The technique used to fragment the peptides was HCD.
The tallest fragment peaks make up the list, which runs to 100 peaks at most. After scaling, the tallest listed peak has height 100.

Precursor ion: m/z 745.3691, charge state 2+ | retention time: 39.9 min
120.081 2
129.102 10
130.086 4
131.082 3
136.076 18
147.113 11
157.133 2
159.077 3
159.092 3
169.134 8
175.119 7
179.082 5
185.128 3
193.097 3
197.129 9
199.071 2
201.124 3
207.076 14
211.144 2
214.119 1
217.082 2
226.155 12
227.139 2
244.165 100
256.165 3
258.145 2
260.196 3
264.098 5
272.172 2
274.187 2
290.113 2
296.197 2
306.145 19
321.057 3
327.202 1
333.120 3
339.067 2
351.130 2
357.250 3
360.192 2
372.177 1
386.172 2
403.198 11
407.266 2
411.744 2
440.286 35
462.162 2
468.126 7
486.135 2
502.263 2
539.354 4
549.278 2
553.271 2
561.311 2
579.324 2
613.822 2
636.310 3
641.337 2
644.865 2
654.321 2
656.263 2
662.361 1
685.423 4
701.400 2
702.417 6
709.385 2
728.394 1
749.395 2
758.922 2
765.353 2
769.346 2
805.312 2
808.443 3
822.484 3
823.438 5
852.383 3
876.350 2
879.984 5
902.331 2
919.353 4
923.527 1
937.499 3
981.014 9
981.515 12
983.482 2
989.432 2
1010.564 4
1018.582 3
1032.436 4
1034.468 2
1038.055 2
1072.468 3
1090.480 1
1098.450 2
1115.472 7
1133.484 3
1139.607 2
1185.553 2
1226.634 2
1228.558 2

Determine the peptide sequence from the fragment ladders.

At charge 2+, a precursor m/z of 745.3691 gives a neutral mass of 1488.724 Da.

y series, C-terminal end first, starting from the mass of water plus a proton (19.018):
y1 147.113: +128.095 = K
y2 244.165: +97.052 = P
y3 357.250: +113.085 = L/I
y ion 685.423: +328.173 = residues left unassigned
y ion 822.484: +137.061 = H
y ion 923.527: +101.043 = T
y ion 1010.564: +87.037 = S
y ion 1139.607: +129.043 = E
y ion 1226.634: +87.027 = S
MH+ exceeds the last y ion by 263.10, corresponding to residues left unassigned

In the b series, reading runs from the N-terminus and begins at a proton (1.007):
b ion 264.098: +263.091 = residues left unassigned
b ion 351.130: +87.032 = S
b ion 805.312: +454.182 = residues left unassigned
b ion 919.353: +114.041 = N
b ion 1032.436: +113.083 = L/I
b ion 1133.484: +101.048 = T
End of the b ladder to MH+ - H2O: 338.24 = residues left unassigned

These singly charged ions give only part of the sequence: [263.091 Da]SESTHNLTLPK. L is written for L/I.

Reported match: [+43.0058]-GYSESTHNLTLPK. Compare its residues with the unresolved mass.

263.091 = [+43.0058]-GY (calculated 263.091)
Calculated mass 1488.721 Da; observed 1488.724 Da.

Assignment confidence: very strong
Annotated peaks: 147.113: y1 +K, 244.165: y2 +P, 357.250: y3 +L, 685.423: y6 +NLT, 822.484: y7 +H, 411.744: y7 2+, 923.527: y8 +T, 1010.564: y9 +S, 1139.607: y10 +E, 1226.634: y11 +S, 613.822: y11 2+, 264.098: b2 +[+43.0058]-GY, 351.130: b3 +S, 805.312: b7, 919.353: b8 +N, 1032.436: b9 +L, 1133.484: b10 +T, 129.102: y1-H2O, 130.086: y1-NH3, 226.155: y2-H2O, 227.139: y2-NH3, 440.286: y4-H2O, 333.120: b3-H2O, 462.162: b4-H2O, 902.331: b8-NH3, 1115.472: b10-H2O, 1228.558: b11-H2O, 199.071: int SE-H2O, 211.144: int LP, 217.082: int SE, 136.076: immonium Y